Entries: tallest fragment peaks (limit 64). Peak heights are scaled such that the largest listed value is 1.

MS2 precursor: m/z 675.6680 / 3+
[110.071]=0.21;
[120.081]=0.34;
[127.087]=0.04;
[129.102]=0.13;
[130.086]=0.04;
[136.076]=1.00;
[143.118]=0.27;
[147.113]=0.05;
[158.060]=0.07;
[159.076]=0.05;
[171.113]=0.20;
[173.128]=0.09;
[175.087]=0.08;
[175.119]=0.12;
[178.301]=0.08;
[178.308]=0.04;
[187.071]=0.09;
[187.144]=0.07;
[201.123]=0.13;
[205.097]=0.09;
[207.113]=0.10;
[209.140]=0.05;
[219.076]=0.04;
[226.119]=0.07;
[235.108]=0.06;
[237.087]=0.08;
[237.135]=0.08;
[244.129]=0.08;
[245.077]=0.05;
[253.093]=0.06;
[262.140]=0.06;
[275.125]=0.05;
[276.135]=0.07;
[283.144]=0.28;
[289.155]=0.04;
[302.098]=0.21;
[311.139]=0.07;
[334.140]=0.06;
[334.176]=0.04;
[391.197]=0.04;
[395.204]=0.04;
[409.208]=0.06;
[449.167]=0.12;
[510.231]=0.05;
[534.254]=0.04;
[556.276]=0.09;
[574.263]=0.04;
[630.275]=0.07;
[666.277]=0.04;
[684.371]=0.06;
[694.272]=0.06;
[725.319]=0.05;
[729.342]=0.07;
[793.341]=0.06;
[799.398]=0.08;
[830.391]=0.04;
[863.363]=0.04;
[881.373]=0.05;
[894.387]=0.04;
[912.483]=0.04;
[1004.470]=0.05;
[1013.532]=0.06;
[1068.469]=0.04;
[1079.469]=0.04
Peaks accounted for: y1 +K = 147.113, y2 +D = 262.140, y3 +F = 409.208, y4 +F = 556.276, y5 +K = 684.371, y6 +D = 799.398, y7 +I = 912.483, y8 +T = 1013.532, b4 = 395.204, b5 +D = 510.231, b7 +TN = 725.319, y1-H2O = 129.102, y1-NH3 = 130.086, y2-H2O = 244.129, y3-H2O = 391.197, y5-NH3^2+ = 334.176, b9-H2O = 881.373, H immonium = 110.071, F immonium = 120.081
Possible identities:
#1 VSAHDTNSSLTIDKFFDK | almost certain, 99%
Mods: none; Molecular formula: C89H137N23O31; Theoretical neutral mass: 2023.9851 Da; Precursor error: -1.4 ppm; Explained intensity: 26%; Backbone bonds with an ion: 11 of 17; Protein: protein-glutamine gamma-glutamyltransferase (O3P69_015979, A0AAW0T978); Residues: 347-364; Stretches of unproven order: V1-H4, T6-N7, S8-L10

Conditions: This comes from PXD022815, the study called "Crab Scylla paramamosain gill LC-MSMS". Sample origin: Scylla paramamosain. The digestion used trypsin. The instrument was Orbitrap Fusion Lumos, and the fragmentation method was HCD.